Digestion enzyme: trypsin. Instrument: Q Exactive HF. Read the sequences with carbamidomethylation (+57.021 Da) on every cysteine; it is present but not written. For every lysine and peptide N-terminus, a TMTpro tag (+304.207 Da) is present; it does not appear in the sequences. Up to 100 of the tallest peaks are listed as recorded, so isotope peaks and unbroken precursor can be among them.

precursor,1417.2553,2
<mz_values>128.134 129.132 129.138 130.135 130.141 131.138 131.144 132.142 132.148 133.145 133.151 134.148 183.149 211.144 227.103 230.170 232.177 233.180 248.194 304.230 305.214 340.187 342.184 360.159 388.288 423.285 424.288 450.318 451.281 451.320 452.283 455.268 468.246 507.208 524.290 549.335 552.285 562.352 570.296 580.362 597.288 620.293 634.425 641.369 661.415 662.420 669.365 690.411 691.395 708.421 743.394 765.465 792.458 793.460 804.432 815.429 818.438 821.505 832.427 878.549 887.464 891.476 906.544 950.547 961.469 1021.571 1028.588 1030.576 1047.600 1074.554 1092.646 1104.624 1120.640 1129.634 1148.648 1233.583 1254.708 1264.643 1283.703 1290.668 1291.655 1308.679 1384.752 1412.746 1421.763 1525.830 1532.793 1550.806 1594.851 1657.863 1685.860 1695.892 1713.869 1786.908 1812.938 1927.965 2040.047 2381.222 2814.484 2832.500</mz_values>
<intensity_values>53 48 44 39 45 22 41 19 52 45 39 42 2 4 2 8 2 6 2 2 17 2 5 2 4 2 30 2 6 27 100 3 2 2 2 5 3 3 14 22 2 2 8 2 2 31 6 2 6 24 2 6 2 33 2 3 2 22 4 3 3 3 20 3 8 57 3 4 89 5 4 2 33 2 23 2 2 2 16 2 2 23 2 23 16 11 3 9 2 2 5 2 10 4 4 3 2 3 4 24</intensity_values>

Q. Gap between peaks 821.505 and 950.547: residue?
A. It works out to 129.042, which fits glutamate (E) (residue mass 129.043).

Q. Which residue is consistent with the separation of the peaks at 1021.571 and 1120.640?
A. That is a gap of 99.069, so it matches valine (V) (residue mass 99.068).

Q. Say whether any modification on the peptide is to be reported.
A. The answer is no.

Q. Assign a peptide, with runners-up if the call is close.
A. FPLMLDVYELCTPELQEK
Match confidence: 99%
Not ruled out: nothing close

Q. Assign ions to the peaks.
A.
451.320 y1
580.362 y2
708.421 y3
821.505 y4
950.547 y5
1047.600 y6
1148.648 y7
1308.679 y8
1421.763 y9
1550.806 y10
1713.869 y11
1812.938 y12
1927.965 y13
452.283 b1
549.335 b2
662.420 b3
793.460 b4
906.544 b5
1021.571 b6
1120.640 b7
1283.703 b8
1412.746 b9
1525.830 b10
1685.860 b11
1786.908 b12
562.352 y2-H2O
690.411 y3-H2O
691.395 y3-NH3
1030.576 y6-NH3
1290.668 y8-H2O
1291.655 y8-NH3
1532.793 y10-H2O
424.288 a1
634.425 a3
765.465 a4
878.549 a5
1092.646 a7
1384.752 a9
1657.863 a11
183.149 internal PL-CO
211.144 internal PL
227.103 internal PE
340.187 internal PEL
342.184 internal PLM
360.159 internal MLD
455.268 internal PLML
468.246 internal PELQ
507.208 internal DVYE
570.296 internal PLMLD
597.288 internal PELQE
669.365 internal PLMLDV
305.214 intact tag
128.134 reporter ion
129.132 reporter ion
129.138 reporter ion
130.135 reporter ion
130.141 reporter ion
131.138 reporter ion
131.144 reporter ion
132.142 reporter ion
132.148 reporter ion
133.145 reporter ion
133.151 reporter ion
134.148 reporter ion

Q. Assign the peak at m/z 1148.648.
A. m/z 1148.648, ion y7, the last 7 residues (TPELQEK), charge 1+.

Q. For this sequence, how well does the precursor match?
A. The theoretical m/z is 1417.2542, which gives an error of +0.8 ppm.

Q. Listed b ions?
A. b1, b2, b3, b4, b5, b6, b7, b8, b9, b10, b11 and b12.